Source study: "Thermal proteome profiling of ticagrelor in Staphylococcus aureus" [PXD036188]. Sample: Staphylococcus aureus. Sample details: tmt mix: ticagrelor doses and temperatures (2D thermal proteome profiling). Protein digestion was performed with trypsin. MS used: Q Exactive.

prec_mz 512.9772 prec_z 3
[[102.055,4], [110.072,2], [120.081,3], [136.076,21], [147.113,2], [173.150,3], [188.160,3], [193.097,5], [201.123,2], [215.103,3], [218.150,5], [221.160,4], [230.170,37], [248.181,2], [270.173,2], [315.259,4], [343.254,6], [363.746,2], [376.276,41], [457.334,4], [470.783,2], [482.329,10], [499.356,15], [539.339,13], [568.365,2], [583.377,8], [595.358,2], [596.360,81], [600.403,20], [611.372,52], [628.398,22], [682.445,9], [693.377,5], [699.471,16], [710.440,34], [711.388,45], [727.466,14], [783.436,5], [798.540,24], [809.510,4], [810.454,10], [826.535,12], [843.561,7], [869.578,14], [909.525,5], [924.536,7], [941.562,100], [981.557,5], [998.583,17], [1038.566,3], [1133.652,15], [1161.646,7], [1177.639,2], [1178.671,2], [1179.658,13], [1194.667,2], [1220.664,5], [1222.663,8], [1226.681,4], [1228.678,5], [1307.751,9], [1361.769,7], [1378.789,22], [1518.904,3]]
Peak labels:
376.276,y1 +K[TMT6plex]
539.339,y2 +Y
270.173,y2++
596.360,y3 +G
711.388,y4 +D
810.454,y5 +V
909.525,y6 +V
1038.566,y7 +E
1194.667,y8 +R
343.254,b1 +[TMT6plex]-I
499.356,b2 +R
628.398,b3 +E
727.466,b4 +V
826.535,b5 +V
941.562,b6 +D
998.583,b7 +G
1161.646,b8 +Y
693.377,y4-H2O
1177.639,y8-NH3
482.329,b2-NH3
611.372,b3-NH3
710.440,b4-NH3
809.510,b5-NH3
924.536,b6-NH3
981.557,b7-NH3
315.259,a1
600.403,a3
699.471,a4
798.540,a5
1133.652,a8
215.103,int VD
102.055,imm. E
136.076,imm. Y
230.170,whole tag
Best match: [TMT6plex]-IREVVDGYK[TMT6plex], probability 0.99
Mods: a TMT 6/10/11-plex tag on the N-terminus and a TMT 6/10/11-plex tag on K9; Formula: C64[13C]8H119N15[15N]2O19; Monoisotopic mass: 1535.9077 Da; Mass error: +1.3 ppm; Explained intensity: 80%; Backbone bonds with an ion: 8 of 8; Neutral mass: 1535.910 Da